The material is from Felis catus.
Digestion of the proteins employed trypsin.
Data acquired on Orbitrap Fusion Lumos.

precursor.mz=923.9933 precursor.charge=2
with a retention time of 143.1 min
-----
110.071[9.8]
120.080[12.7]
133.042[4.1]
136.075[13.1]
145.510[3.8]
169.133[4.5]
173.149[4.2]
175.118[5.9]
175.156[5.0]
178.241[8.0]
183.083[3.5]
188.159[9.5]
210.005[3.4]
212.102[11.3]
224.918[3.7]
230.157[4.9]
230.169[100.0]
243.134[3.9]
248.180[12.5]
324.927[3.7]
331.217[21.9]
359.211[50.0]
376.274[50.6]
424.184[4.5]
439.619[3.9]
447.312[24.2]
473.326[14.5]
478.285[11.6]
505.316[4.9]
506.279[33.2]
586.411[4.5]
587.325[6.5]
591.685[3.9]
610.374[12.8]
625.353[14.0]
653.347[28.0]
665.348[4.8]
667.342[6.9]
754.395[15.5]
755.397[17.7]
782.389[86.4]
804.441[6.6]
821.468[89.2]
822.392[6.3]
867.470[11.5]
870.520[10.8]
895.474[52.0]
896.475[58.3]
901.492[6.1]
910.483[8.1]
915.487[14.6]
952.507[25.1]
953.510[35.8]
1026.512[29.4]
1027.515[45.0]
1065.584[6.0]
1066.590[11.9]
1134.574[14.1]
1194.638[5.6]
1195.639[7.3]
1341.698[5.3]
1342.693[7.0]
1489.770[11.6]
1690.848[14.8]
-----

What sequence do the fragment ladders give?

In neutral form, the 2+ precursor at m/z 923.9933 has a mass of 1845.972 Da.

y ions read from the C-terminal end; the starting point is water plus a proton (19.018):
y1 376.274: +357.256 = K(+229.16)
y2 447.312: +71.038 = A
y3 610.374: +163.062 = Y
y5 821.468: +211.094 = a gap that could be N + P
y6 952.507: +131.039 = M
y7 1065.584: +113.077 = L/I
y8 1194.638: +129.054 = E
y9 1341.698: +147.060 = F
MH+ - last y ion: 505.28 = a gap that could be E + F, after taking off the terminal +229.16

b ladder (N-terminus first), start = proton (1.007):
b1 359.211: +358.204 = E with the terminal +229.16
b2 506.279: +147.068 = F
b3 653.347: +147.068 = F
b4 782.389: +129.042 = E
b5 895.474: +113.085 = L/I
b6 1026.512: +131.038 = M

Partial sequence: [TMT6plex]-EFFELM{211.094}YAK[TMT6plex]. I and L are not distinguished.

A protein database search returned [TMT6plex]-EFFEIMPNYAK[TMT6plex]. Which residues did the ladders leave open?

- PN: calculated 211.096, observed 211.094
The peptide's calculated mass is 1845.974 Da.

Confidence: 99%
Assigned peaks: 120.080 = imm(F), 136.075 = imm(Y), 212.102 = internal PN, 230.169 = cleaved tag, 243.134 = internal EI, 331.217 = a1, 359.211 = b1, 376.274 = y1, 424.184 = internal FFE, 447.312 = y2, 478.285 = a2, 506.279 = b2, 610.374 = y3, 625.353 = a3, 653.347 = b3, 754.395 = a4, 782.389 = b4, 804.441 = y5-NH3, 821.468 = y5, 895.474 = b5, 896.475 = b5 M+1, 952.507 = y6, 1026.512 = b6, 1065.584 = y7, 1194.638 = y8, 1195.639 = y8 M+1, 1341.698 = y9, 1342.693 = y9 M+1